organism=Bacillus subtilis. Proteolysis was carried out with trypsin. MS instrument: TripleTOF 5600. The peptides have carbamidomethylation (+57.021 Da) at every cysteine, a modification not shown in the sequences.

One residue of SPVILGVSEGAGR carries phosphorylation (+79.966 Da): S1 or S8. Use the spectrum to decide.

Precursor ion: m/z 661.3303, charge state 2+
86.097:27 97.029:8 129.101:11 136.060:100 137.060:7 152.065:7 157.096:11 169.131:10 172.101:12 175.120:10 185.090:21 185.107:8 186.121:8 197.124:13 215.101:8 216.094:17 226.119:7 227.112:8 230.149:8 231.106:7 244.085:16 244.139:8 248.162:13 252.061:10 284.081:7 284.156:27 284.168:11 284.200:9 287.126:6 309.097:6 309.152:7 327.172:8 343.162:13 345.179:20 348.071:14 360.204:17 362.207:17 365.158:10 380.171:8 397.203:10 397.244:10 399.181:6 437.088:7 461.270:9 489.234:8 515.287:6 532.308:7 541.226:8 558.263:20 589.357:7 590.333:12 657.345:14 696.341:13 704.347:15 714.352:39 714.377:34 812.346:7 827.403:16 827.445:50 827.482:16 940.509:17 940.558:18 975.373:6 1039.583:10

Evidence: b2 at 185.090, b3 at 284.156 and b4 at 397.244. Fits S8. Does not fit S1. Site assignment: S8 (SPVILGVS[+79.9663]EGAGR).

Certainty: confident, 99%
Annotated peaks: 86.097 (imm. L/I); 157.096 (a2); 175.120 (y1); 185.090 (b2); 284.156 (b3); 360.204 (y4); 397.244 (b4); 489.234 (y5); 558.263 (y6-H3PO4); 714.352 (y8-H3PO4); 827.445 (y9-H3PO4); 940.509 (y10-H3PO4); 1039.583 (y11-H3PO4)